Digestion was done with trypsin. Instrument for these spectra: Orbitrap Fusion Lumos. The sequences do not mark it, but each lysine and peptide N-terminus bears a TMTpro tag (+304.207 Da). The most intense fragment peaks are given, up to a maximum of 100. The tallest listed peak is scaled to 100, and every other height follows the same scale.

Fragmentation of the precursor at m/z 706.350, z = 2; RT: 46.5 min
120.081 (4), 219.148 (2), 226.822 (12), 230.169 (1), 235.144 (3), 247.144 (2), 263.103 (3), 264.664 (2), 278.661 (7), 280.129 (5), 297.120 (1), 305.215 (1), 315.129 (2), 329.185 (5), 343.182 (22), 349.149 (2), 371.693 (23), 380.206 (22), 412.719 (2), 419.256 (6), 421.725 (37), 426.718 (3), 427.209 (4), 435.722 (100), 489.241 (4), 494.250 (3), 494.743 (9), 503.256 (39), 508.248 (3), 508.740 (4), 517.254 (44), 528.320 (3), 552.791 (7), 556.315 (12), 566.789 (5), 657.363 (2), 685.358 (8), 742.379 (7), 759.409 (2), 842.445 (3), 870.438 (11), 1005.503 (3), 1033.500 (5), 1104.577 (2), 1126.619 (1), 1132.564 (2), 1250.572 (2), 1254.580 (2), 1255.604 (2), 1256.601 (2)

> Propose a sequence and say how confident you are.
NHEGQYVFN - almost certain, 99%

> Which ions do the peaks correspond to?
y2 (280.129) | b1 (419.256) | b2 (556.315) | b3 (685.358) | b4 (742.379) | b4++ (371.693) | b5 (870.438) | b5++ (435.722) | b6 (1033.500) | b6++ (517.254) | b7 (1132.564) | b7++ (566.789) | y2-NH3 (263.103) | b5-H2O++ (426.718) | b5-NH3++ (427.209) | b6-H2O++ (508.248) | b6-NH3++ (508.740) | a2 (528.320) | a3 (657.363) | a5 (842.445) | a6 (1005.503) | a7 (1104.577) | internal-VF-CO (219.148) | internal-VF (247.144) | internal-EGQ-H2O (297.120) | internal-EGQ (315.129) | internal-GQY (349.149) | F immonium (120.081) | cleaved tag (305.215)

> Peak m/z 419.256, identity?
m/z 419.256 corresponds to b1, i.e. the first residue (N), charge 1+.

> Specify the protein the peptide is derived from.
Hypothetical transmembrane ptotein yneE (yneE, Q6MLK6), residues 302 to 310.

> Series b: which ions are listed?
b1, b2, b3, b4, b5, b6 and b7.

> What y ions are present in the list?
y2.